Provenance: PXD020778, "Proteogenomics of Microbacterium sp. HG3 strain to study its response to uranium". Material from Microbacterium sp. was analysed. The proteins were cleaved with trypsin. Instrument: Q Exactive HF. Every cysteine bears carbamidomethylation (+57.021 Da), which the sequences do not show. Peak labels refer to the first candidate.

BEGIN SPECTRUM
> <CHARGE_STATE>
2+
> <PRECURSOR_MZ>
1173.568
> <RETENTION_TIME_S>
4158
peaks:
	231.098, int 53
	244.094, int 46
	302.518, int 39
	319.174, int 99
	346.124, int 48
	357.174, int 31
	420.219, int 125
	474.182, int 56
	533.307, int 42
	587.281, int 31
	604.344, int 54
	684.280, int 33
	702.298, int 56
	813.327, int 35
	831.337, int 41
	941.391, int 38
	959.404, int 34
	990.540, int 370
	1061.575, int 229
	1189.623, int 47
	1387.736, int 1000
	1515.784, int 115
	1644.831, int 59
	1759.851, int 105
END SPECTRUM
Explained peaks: y3 +SGR = 319.174; y4 +T = 420.219; y5 +L = 533.307; y6 +A = 604.344; y10 = 990.540; y11 +A = 1061.575; y12 +Q = 1189.623; y14 +PT = 1387.736; y15 +Q = 1515.784; y16 +E = 1644.831; y17 +D = 1759.851; b2 +TE = 231.098; b3 +D = 346.124; b4 +Q = 474.182; b6 +LD = 702.298; b7 +E = 831.337; b8 +Q = 959.404; b6-H2O = 684.280; b7-H2O = 813.327; b8-H2O = 941.391; internal DQ = 244.094; internal DQL = 357.174
Best match: TEDQLDEQPTQAPAAFALTSGR
ID confidence: 0.99
Lower-ranked matches: none found
Modified residues: none
Calculated mass: 2345.1135 Da
Intensity explained: 97%
Backbone bonds with an ion: 14 of 21
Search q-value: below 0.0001
Neutral mass: 2345.121 Da
Stretches of unproven order: T1-E2, P9-T10, P13-F16, S20-R22